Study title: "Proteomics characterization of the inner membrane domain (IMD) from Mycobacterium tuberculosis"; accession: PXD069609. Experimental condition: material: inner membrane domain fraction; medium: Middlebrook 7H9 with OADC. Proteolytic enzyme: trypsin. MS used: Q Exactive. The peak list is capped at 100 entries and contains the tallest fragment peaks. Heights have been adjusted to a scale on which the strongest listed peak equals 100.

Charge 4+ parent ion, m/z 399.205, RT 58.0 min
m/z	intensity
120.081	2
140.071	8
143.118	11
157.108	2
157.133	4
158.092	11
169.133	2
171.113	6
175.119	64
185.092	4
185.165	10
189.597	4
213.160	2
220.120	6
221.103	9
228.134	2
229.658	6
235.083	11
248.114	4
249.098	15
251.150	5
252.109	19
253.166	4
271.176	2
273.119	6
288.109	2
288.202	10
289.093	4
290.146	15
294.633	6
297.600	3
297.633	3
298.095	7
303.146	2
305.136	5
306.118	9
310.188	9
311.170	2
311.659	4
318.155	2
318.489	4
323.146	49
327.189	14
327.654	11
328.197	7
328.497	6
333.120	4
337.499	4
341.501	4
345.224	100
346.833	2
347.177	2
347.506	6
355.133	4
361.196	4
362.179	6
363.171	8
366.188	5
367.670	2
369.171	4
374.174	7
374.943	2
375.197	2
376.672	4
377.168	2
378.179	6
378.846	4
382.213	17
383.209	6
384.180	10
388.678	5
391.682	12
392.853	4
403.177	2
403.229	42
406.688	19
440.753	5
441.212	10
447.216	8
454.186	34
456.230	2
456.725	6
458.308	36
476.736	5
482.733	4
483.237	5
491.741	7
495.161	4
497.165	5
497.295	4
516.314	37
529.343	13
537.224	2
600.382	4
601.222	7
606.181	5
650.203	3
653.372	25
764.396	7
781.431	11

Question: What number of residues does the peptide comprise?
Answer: Length: 13 residues.

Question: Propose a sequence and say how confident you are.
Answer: NHAMM[Oxidation]LVQHLLDR
Probability correct: 0.98

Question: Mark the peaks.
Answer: 157.108 is y1-H2O+; 158.092 is y1-NH3+; 175.119 is y1+; 185.165 is int LV-CO; 213.160 is int LV; 228.134 is int VQ; 235.083 is b2-NH3+; 251.150 is int HL; 252.109 is b2+; 273.119 is y2-NH3+; 290.146 is y2+; 305.136 is b3-H2O+; 306.118 is b3-NH3+; 323.146 is b3+; 327.189 is y5++; 382.213 is y6-H2O++; 383.209 is precursor-CH4SO++++; 403.229 is y3+; 440.753 is y7++; 454.186 is b4+; 497.295 is y8++; 516.314 is y4+; 537.224 is b5-CH4SO+; 601.222 is b5+; 653.372 is y5+; 781.431 is y6+

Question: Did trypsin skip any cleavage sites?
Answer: No site was missed.

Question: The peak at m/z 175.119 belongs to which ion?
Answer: For m/z 175.119, the assignment is y1+: the last residue (R), charge 1+.

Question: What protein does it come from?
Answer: Bacterioferritin BfrB (bfrB, P9WNE5), residues 57 to 69.

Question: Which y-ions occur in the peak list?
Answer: y1, y2, y3, y4, y5, y6, y7 and y8.